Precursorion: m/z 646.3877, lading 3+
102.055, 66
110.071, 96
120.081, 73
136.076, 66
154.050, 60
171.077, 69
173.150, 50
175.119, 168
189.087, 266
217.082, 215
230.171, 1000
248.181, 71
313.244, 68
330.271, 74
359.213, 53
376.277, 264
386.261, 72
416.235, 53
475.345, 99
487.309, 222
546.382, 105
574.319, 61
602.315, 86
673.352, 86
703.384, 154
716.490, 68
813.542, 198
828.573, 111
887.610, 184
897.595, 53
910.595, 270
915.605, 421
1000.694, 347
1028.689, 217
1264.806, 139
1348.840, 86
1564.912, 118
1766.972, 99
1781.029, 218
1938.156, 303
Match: [+229.1629]-EGWAPASYLK[+229.1629]K[+229.1629]
Chance of being right: 90%
Mods: a TMT 6/10/11-plex tag on the N-terminus, a TMT 6/10/11-plex tag on K10 and a TMT 6/10/11-plex tag on K11; Elemental formula: C83[13C]12H148N17[15N]3O22; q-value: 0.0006
Peak labels: imm E at 102.055 | imm Y at 136.076 | whole tag at 230.171 | b1 at 359.213 | y1 at 376.277 | b2 at 416.235 | a3 at 574.319 | b3 at 602.315 | b4 at 673.352 | y7 at 1264.806

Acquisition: This one is from Homo sapiens. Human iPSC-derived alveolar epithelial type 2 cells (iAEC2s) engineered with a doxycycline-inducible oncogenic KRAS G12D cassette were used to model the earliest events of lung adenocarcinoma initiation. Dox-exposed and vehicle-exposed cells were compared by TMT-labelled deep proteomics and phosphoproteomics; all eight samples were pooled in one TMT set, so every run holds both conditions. Sample conditions: strain: iPSC line with NKX2-1 GFP and SFTPC tdTomato reporters; material: iPSC-derived alveolar epithelial type 2 cells; genotype: doxycycline-inducible KRAS G12D in AAVS1; extract: whole proteome; tmt mix: doxycycline vs vehicle. The proteins had been digested by trypsin. Run on Q Exactive HF-X. Fragments with a clear isotope pattern were recalculated as singly charged ions.